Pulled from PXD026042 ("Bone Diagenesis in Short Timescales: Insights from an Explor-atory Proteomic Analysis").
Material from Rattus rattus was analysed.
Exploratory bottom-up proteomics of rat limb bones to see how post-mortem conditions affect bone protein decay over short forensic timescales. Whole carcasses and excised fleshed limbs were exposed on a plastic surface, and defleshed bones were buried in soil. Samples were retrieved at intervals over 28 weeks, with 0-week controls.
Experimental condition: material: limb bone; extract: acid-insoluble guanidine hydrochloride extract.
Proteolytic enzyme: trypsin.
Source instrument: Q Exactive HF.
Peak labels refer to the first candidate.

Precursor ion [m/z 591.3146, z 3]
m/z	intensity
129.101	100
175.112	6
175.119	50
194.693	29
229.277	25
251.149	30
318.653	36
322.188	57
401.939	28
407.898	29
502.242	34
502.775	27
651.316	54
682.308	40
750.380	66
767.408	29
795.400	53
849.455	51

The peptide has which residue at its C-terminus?
Arginine (R)

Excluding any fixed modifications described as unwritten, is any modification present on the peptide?
Nope.

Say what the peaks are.
175.119 y1; 322.188 y2; 651.316 y5; 750.380 y6; 849.455 y7; 682.308 b5; 795.400 b6; 502.775 b8-H2O++; 251.149 int(HL)

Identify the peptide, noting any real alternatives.
EMQRHLKVVAEEFR (prob. 99%)

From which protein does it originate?
Apolipoprotein A-I (Apoa1, P04639, Rattus norvegicus), residues 155 to 168.

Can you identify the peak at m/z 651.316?
mz=651.316; ion=y5; description=the last 5 residues (AEEFR), charge 1+

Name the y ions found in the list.
y1, y2, y5, y6 and y7.

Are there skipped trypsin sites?
2 skipped, after R4 and K7.